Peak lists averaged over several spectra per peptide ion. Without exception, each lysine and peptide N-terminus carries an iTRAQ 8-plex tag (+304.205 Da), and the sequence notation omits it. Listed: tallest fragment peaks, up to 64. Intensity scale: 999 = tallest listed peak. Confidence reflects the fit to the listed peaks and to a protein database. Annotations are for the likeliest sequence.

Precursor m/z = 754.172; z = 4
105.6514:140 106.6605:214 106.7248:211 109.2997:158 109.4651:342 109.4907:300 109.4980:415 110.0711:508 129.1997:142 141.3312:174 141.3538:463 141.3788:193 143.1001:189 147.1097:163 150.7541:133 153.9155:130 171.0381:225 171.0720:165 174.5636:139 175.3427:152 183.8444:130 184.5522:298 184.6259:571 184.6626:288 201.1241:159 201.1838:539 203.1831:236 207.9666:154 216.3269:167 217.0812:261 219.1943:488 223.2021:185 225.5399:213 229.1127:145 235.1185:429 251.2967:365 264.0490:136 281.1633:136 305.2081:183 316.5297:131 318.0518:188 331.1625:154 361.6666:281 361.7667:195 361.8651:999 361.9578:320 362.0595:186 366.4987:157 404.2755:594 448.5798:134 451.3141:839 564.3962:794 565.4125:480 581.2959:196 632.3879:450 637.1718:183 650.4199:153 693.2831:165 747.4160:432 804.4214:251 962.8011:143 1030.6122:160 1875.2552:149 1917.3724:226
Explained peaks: immonium H = 110.0711, intact tag = 305.2081, b1+ = 404.2755, y1+ = 451.3141, y2+ = 564.3962, b3+ = 632.3879, internal PHDQQS = 693.2831, b4+ = 747.4160, b5+ = 804.4214, b7+ = 1030.6122
Shortlist:
1. VLDN(deam)GLLVDPHDQQSISEALLK (fairly confident, 90%)
Matched intensity: 25%; From protein: Sucrose-phosphate synthase 1 (SPS1, Q94BT0); Residues: 609-630; Order taken from the database: L2-D3, V8-L20

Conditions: The sample was obtained from Arabidopsis thaliana. Peptides were fragmented with HCD.